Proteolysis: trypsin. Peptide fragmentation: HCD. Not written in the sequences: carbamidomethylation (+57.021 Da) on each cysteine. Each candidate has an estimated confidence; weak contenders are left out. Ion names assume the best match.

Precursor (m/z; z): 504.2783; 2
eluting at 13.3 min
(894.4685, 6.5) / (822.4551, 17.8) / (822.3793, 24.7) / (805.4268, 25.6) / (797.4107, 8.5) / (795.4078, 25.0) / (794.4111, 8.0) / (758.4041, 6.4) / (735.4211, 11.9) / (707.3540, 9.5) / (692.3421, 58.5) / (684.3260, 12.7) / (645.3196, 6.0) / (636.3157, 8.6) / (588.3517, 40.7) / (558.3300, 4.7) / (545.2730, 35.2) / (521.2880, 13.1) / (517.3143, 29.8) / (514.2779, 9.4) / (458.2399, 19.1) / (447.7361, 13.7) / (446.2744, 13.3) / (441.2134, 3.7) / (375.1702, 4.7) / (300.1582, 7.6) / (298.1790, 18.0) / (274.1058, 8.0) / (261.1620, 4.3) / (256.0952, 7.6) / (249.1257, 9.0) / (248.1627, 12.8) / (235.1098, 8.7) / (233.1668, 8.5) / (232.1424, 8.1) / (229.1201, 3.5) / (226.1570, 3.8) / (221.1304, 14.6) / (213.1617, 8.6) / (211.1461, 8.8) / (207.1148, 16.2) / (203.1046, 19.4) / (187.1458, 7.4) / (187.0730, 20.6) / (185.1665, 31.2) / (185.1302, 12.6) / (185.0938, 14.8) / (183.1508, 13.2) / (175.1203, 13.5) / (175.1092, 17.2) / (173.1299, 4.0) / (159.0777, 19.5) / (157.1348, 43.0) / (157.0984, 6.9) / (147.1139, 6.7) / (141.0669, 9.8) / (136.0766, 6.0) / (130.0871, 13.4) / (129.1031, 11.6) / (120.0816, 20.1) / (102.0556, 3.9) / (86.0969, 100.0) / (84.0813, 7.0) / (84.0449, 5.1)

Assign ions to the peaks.
147.11 [y1+ +K]; 248.16 [y2+ +T]; 684.33 [y6+]; 797.41 [y7+ +L]; 894.47 [y8+ +P]; 447.74 [y8++]; 211.15 [b2+ +LP]; 129.10 [y1-H2O+]; 130.09 [y1-NH3+]; 183.15 [a2+]; 298.18 [int PLS]; 84.08 [Imm-K-NH3]; 86.10 [Imm-L/I]; 136.08 [Imm-Y]

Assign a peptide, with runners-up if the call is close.
* LPLSAYDTK | 0.99
Likely also present: GESFAASIAR [z=2] - 175.12 [y1+]; 187.07 [b2+]; 274.11 [b3+]; 446.27 [y4+]; 517.31 [y5+]; 588.35 [y6+]; 735.42 [y7+]; 822.46 [y8+]